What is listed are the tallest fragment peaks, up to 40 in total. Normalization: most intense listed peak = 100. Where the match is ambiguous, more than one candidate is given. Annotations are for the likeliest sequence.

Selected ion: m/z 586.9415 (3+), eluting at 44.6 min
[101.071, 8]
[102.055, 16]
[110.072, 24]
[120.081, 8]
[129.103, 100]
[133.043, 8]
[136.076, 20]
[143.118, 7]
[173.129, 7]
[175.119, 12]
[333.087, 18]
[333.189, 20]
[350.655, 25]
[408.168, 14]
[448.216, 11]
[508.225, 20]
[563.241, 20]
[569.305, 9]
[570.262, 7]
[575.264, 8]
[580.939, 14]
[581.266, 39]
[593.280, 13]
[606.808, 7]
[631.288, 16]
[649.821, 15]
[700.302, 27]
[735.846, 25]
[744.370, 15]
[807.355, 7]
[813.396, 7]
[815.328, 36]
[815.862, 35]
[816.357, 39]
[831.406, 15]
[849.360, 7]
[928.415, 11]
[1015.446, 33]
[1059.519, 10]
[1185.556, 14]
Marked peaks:
y1+ +R 175.119
y3+ +GT 333.189
y4+ +D 448.216
y5+ +D 563.241
y6+ +H 700.302
y6++ 350.655
y7+ +D 815.328
y7++ 408.168
y8+ +I 928.415
y9+ +S 1015.446
y9++ 508.225
y11+ +GI 1185.556
y11++ 593.280
y12++ +I 649.821
y14++ +GD 735.846
y15++ +C(+57.02) 815.862
b6+ 631.288
b7+ +I 744.370
b8+ +S 831.406
b10+ +ID 1059.519
y15-NH3++ 807.355
b8-H2O+ 813.396
prec-H2O+++ 580.939
prec-NH3+++ 581.266
internal C(+57.02)GD 333.087
imm. H 110.072
imm. C(cam) 133.043
Possible peptides:
* KC(+57.02)GDIGISIDHDDGTR (very strong, 99%)
Mods: carbamidomethylation on C2 | Theoretical neutral mass: 1757.8003 Da | Bond coverage: 13 of 15 | Cleavage: one end was not made by the enzyme | Order not shown by the fragments: G3-D4, G14-T15

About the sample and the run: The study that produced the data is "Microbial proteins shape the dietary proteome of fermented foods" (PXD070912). Recorded for this sample: material: tempeh; extract: SDS lysate, S-Trap tryptic peptides. Protein cleavage by trypsin. Peptides were fragmented with HCD and the spectra were recorded on Orbitrap Exploris 480.